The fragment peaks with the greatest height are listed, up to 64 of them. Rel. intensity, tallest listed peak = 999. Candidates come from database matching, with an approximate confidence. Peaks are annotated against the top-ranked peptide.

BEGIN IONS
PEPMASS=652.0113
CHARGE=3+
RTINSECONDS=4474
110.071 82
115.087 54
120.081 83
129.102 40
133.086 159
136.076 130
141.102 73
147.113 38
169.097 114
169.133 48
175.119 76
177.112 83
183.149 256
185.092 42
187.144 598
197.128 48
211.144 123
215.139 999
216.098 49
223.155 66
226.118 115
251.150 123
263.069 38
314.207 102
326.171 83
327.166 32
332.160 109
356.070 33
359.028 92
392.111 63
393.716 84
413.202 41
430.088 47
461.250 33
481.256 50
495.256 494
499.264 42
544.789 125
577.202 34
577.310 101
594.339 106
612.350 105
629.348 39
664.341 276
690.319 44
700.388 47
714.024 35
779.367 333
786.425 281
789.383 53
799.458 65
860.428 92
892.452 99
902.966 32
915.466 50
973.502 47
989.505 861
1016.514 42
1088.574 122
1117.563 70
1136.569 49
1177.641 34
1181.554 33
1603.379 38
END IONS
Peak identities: 175.119 y1 +R | 786.425 y6 | 393.716 y6²⁺ | 915.466 y7 +E | 1016.514 y8 +T | 1117.563 y9 +T | 251.150 b2 +HL | 499.264 b4 +FT | 612.350 b5 +I | 481.256 b4-H2O | 594.339 b5-H2O | 461.250 b8-NH3²⁺ | 223.155 a2 | 110.071 imm H | 120.081 imm F | 136.076 imm Y
Interpretation: HLFTIPQTTEPYTHLR 99%
Calculated mass: 1953.0108 Da | Mass error: +0.6 ppm | Backbone bonds with an ion: 8 of 15 | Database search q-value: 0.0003 | Protein match: Allantoicase (A0A0F7SUX7) | Stretches of unproven order: H1-L2, F3-T4, P6-Q7, P11-L15
Probable co-eluting peptide: TIVPIDSPTFGR/2 at m/z 651.86, with 215.139 b2 | 314.207 b3 | 577.310 y5 | 664.341 y6 | 779.367 y7 | 892.452 y8 | 989.505 y9 | 1088.574 y10

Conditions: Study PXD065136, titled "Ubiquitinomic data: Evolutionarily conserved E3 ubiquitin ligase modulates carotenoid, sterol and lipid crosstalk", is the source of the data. The origin of the sample is Phaffia rhodozyma. Sample conditions: strain: CBS 6938; material: cells; time: 12 h culture; extract: K-ε-GG ubiquitin remnant peptide enrichment. The protease used was trypsin. Fragmentation was carried out by HCD, with Q Exactive HF-X as the instrument.